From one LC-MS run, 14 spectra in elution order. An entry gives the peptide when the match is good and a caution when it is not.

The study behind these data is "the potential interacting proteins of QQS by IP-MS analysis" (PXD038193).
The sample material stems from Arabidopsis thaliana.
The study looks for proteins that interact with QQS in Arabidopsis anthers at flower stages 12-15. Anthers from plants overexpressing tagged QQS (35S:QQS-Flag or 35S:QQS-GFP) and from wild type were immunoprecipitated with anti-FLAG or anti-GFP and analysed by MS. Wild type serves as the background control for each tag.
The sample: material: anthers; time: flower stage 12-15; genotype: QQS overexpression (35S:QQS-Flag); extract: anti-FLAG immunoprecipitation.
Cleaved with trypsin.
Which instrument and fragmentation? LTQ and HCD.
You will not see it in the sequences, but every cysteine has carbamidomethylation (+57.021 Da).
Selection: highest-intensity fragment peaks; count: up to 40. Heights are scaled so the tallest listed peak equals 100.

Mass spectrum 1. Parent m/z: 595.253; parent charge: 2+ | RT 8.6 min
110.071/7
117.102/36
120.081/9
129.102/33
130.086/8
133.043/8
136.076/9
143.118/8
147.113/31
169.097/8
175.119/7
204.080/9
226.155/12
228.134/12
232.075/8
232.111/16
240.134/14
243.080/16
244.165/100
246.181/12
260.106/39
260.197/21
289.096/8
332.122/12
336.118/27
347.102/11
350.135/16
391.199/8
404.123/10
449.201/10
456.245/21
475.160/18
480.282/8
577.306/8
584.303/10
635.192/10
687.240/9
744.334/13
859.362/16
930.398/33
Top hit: VCADCGAPDPK (confidence 99%)
PTMs: only the fixed ones
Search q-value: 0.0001
Residues the ladder does not order: V1-C2, G6-A7, P8-D9
Annotation: 129.102: y1-H2O | 130.086: y1-NH3 | 133.043: imm C(cam) | 147.113: y1 | 169.097: internal AP | 204.080: internal CA-CO | 226.155: y2-H2O | 232.075: internal CA | 232.111: a2 | 244.165: y2 | 260.106: b2 | 289.096: internal CGA | 347.102: internal CAD | 404.123: internal ADCG | 456.245: y4 | 584.303: y6 | 744.334: y7 | 859.362: y8 | 930.398: y9

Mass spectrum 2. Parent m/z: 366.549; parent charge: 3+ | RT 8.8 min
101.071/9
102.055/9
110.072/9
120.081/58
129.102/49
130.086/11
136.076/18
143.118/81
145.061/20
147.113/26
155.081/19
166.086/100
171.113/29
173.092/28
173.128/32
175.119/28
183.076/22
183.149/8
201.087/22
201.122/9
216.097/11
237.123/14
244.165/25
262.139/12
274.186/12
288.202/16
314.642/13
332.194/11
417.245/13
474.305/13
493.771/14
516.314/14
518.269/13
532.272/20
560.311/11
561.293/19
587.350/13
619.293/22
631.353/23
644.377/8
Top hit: LGKPIAADAGGK (confidence 90%)
PTMs: none
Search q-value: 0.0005
Residues the ladder does not order: L1-G2, K3-D8, A9-G11
Annotation: 129.102: y1-H2O | 130.086: y1-NH3 | 143.118: a2 | 147.113: y1 | 171.113: b2 | 332.194: y4

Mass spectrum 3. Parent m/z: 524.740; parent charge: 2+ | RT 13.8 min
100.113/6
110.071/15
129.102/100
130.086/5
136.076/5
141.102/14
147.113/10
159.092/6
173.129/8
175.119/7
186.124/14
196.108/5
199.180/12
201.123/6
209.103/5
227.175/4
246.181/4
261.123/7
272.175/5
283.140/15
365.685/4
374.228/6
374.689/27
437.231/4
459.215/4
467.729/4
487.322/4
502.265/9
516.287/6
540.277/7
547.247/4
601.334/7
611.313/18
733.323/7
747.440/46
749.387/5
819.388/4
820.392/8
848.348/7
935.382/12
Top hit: ISDWDEQR (confidence 90%)
PTMs: none
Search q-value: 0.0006
Residues the ladder does not order: D5-Q7
Annotation: 159.092: imm W | 173.129: a2 | 175.119: y1 | 201.123: b2 | 547.247: y4 | 733.323: y5 | 848.348: y6 | 935.382: y7

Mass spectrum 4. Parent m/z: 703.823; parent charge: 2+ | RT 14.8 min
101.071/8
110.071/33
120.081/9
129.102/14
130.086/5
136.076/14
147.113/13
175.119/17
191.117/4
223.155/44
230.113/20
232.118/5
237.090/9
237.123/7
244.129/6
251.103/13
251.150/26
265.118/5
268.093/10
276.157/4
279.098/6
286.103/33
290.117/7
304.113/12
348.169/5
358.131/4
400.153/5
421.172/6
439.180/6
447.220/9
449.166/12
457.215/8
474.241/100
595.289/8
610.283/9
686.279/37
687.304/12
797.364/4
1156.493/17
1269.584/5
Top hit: HIDCASIYGNEK (confidence 99%)
PTMs: only the fixed ones
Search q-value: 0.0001
Residues the ladder does not order: D3-I7, G9-N10
Annotation: 110.071: imm H | 129.102: y1-H2O | 130.086: y1-NH3 | 136.076: imm Y | 147.113: y1 | 223.155: a2 | 251.150: b2 | 276.157: y2 | 348.169: b3-H2O | 447.220: y4 | 610.283: y5 | 797.364: b7 | 1156.493: y10 | 1269.584: y11

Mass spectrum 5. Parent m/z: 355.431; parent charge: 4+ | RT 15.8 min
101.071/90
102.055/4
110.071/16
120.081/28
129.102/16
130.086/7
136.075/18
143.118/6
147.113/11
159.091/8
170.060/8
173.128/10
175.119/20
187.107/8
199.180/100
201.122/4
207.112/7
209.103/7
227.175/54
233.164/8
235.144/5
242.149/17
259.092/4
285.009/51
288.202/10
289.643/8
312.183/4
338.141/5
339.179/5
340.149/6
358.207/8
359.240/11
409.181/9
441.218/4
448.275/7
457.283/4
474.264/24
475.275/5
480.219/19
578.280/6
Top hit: EEVAVDVVHEHR (confidence 90%)
PTMs: none
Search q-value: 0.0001
Residues the ladder does not order: V3-V7, E10-H11
Annotation: 102.055: a1 | 110.071: imm H | 175.119: y1 | 259.092: b2 | 289.643: y4++ | 339.179: y5++ | 340.149: b3-H2O | 441.218: y3 | 578.280: y4

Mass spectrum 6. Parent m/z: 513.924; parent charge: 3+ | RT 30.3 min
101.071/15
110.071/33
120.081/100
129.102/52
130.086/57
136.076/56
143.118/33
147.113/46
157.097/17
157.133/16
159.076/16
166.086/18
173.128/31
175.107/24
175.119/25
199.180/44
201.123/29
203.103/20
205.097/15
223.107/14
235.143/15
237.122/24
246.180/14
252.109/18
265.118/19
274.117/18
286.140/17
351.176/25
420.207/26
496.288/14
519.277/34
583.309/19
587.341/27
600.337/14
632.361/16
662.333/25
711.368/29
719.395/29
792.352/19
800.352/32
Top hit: TYISGDQLSVDDVK (confidence 90%)
PTMs: none
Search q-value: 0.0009
Residues the ladder does not order: T1-Y2, I3-L8, S9-D12
Annotation: 101.071: imm Q | 129.102: y1-H2O | 130.086: y1-NH3 | 136.076: imm Y | 147.113: y1 | 237.122: a2 | 246.180: y2 | 265.118: b2 | 662.333: y6

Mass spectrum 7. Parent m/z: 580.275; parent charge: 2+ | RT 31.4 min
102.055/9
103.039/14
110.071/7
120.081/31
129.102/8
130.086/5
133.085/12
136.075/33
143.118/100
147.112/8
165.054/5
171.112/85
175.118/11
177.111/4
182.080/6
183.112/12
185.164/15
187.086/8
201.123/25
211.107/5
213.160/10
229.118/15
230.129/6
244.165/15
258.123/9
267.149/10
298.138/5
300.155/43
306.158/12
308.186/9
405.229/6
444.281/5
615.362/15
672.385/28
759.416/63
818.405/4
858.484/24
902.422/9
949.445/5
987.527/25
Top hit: AWFEYTSGAK (confidence 60%)
Annotation: 102.055: imm E | 120.081: imm F | 129.102: y1-H2O | 130.086: y1-NH3 | 136.075: imm Y | 147.112: y1 | 201.123: y2-NH3 | 230.129: a2 | 258.123: b2 | 902.422: y8

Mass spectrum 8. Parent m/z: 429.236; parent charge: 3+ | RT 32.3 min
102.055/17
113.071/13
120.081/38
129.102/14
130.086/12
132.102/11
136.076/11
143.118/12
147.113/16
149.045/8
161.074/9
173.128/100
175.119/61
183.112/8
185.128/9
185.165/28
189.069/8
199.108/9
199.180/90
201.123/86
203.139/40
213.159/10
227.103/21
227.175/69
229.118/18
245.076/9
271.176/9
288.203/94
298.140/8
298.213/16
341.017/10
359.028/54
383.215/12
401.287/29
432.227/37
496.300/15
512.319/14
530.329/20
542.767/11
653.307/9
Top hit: VLFSDEVIAHR (confidence 80%)
Annotation: 102.055: imm E | 120.081: imm F | 175.119: y1 | 185.165: a2 | 213.159: b2 | 383.215: y3 | 496.300: y4

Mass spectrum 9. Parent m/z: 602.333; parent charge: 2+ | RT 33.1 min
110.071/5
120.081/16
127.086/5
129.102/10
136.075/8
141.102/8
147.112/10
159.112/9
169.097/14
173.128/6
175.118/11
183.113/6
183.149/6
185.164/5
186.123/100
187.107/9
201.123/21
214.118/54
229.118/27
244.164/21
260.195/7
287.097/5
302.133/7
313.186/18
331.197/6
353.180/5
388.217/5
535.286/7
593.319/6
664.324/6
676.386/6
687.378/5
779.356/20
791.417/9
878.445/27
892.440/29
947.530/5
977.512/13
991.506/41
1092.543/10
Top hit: QQLFEAIQAR (confidence 65%)
Annotation: 120.081: imm F | 175.118: y1 | 353.180: b3-NH3 | 593.319: precursor-H2O++ | 687.378: y6 | 947.530: y8
Probable second peptide in the scan: NVVLDEFGSPK, 2+, precursor 602.81. Ions: 147.112: y1 | 214.118: b2 | 244.164: y2 | 313.186: b3 | 331.197: y3 | 388.217: y4 | 535.286: y5 | 779.356: y7 | 892.440: y8 | 991.506: y9

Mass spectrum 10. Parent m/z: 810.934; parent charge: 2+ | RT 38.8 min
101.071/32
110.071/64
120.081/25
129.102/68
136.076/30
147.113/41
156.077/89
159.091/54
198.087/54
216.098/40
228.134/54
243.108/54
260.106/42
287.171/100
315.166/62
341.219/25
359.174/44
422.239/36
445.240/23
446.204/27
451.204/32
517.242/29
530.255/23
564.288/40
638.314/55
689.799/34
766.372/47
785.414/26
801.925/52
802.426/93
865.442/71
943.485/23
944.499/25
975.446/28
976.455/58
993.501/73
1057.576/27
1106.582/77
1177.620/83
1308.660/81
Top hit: QQGIHIDEIAQQLK (confidence 60%)
Annotation: 101.071: a1 | 110.071: imm H | 129.102: y1-H2O | 147.113: y1 | 564.288: b5 | 801.925: precursor-H2O++ | 802.426: precursor-NH3++ | 944.499: y8 | 1057.576: y9 | 1177.620: y10-NH3

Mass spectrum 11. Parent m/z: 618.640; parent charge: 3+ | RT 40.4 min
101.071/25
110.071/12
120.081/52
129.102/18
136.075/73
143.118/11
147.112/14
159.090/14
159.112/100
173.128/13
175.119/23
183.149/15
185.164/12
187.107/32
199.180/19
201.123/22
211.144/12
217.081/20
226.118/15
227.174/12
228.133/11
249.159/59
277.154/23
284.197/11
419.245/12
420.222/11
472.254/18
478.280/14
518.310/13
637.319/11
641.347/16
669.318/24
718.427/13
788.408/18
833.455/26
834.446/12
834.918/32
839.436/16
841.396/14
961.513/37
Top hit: VTGFHNNAPQFYFVGR (confidence 90%)
PTMs: none
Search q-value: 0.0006
Residues the ladder does not order: V1-T2, G3-A8, P9-Q10, F13-G15
Annotation: 101.071: imm Q | 110.071: imm H | 120.081: imm F | 136.075: imm Y | 173.128: a2 | 175.119: y1 | 201.123: b2 | 478.280: y4 | 641.347: y5 | 788.408: y6 | 841.396: b8
Probable second peptide in the scan: YLQDSIVLMR, 2+, precursor 619.33. Ions: 277.154: b2 | 419.245: y3 | 518.310: y4 | 718.427: y6 | 833.455: y7 | 961.513: y8

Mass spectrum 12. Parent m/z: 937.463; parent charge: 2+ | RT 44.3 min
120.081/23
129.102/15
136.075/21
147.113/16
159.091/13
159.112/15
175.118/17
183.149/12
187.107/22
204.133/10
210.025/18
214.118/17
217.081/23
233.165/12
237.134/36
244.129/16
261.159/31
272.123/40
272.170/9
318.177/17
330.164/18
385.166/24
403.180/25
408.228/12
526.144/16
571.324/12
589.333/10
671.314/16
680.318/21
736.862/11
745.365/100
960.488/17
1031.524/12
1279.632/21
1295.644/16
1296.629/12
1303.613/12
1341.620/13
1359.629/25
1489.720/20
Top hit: IFFYGSQAGPVAECSLK (confidence 90%)
PTMs: only the fixed ones
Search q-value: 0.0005
Residues the ladder does not order: I1-F2, G5-Q7, G9-L16
Annotation: 120.081: imm F | 129.102: y1-H2O | 136.075: imm Y | 147.113: y1 | 233.165: a2 | 261.159: b2 | 408.228: b3 | 960.488: y9 | 1031.524: y10 | 1303.613: y13

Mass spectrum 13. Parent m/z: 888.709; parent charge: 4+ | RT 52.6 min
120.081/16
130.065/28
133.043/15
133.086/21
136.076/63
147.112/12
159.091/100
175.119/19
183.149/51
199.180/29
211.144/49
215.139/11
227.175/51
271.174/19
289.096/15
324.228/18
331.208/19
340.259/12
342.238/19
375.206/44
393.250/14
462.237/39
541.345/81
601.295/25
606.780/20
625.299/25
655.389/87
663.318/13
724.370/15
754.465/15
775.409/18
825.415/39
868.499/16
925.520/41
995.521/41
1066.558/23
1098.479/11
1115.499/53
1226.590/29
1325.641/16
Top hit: ILLTSTSEVYGDPLIHPQPESYWGNVNPIGVR (confidence 90%)
PTMs: none
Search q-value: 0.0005
Residues the ladder does not order: T4-W23, N25-V26, P28-I29, G30-V31
Annotation: 136.076: imm Y | 159.091: imm W | 175.119: y1 | 183.149: internal PL-CO | 199.180: a2 | 211.144: internal PL | 215.139: internal LT | 227.175: b2 | 271.174: y5++ | 324.228: internal PLI | 331.208: y3 | 340.259: b3 | 541.345: y5 | 655.389: y6 | 868.499: y8 | 925.520: y9

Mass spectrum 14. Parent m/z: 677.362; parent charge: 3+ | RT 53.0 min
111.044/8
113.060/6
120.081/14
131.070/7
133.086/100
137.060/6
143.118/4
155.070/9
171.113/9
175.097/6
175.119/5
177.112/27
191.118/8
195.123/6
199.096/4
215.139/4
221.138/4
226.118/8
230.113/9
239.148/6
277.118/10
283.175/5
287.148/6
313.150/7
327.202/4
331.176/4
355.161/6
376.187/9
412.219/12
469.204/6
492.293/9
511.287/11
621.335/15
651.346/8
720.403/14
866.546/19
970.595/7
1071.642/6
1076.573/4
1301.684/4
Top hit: AFPSQVVPQENLVEGFLR (confidence 90%)
PTMs: none
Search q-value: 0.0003
Residues the ladder does not order: A1-V7, P8-Q9, E10-L12, G15-L17
Annotation: 120.081: imm F | 175.119: y1 | 191.118: a2 | 492.293: y4 | 621.335: y5 | 651.346: y11++ | 720.403: y6 | 1076.573: y9 | 1301.684: y11